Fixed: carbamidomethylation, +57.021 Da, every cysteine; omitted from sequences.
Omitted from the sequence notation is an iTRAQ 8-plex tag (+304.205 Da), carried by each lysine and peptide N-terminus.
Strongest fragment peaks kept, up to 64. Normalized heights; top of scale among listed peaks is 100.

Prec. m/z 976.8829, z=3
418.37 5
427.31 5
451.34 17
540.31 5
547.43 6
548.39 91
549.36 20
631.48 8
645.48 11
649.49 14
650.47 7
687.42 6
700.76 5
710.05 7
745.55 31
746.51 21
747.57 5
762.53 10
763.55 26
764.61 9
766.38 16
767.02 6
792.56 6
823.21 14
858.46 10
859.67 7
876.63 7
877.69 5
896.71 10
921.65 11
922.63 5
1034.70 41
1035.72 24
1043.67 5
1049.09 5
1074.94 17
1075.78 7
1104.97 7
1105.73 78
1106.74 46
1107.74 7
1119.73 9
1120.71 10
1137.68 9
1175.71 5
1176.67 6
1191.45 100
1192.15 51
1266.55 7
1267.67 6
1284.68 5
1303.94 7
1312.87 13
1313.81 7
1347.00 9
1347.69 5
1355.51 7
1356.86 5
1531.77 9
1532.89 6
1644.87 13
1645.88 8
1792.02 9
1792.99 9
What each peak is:
m/z 451.34: y1
m/z 548.39: y2
m/z 649.49: y3
m/z 763.55: y4
m/z 876.63: y5
m/z 1137.68: y7
m/z 1284.68: y8
m/z 1192.15: y18++
m/z 418.37: b1
m/z 792.56: b5
m/z 921.65: b6
m/z 1034.70: b7
m/z 1105.73: b8
m/z 710.05: b11++
m/z 766.38: b12++
m/z 1644.87: b13
m/z 823.21: b13++
m/z 1792.02: b14
m/z 896.71: b14++
m/z 1191.45: b19++
m/z 631.48: y3-H2O
m/z 745.55: y4-H2O
m/z 1119.73: y7-H2O
m/z 1120.71: y7-NH3
m/z 1074.94: b17-H2O++
m/z 645.48: b4 or b10++
m/z 549.36: y2 13C
m/z 650.47: y3 13C
m/z 764.61: y4 13C
m/z 877.69: y5 13C
m/z 922.63: b6 13C
m/z 1035.72: b7 13C
m/z 1106.74: b8 13C
m/z 1645.88: b13 13C
m/z 1792.99: b14 13C
Ranking:
1. IAGVFEIAPSEILFCTLNTPK (99%)
Mods: only the fixed ones | Mass error: -0.8 ppm | Explained intensity: 78% | Protein: PDZ domain-containing protein GIPC2 (Gipc2, Q498D9) | Order not shown by the fragments: A2-G3, V4-F5, P9-E11, C15-T16

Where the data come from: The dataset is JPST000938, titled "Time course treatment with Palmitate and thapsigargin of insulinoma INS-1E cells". The sample was prepared from Rattus rattus. Sample details: material: INS-1E insulinoma cells; strain: INS-1E. Cleaved with trypsin. The fragmentation method was CID, and the measurements were made on LTQ Orbitrap Velos. MS2 resolution: low (0.5 m/z tolerance).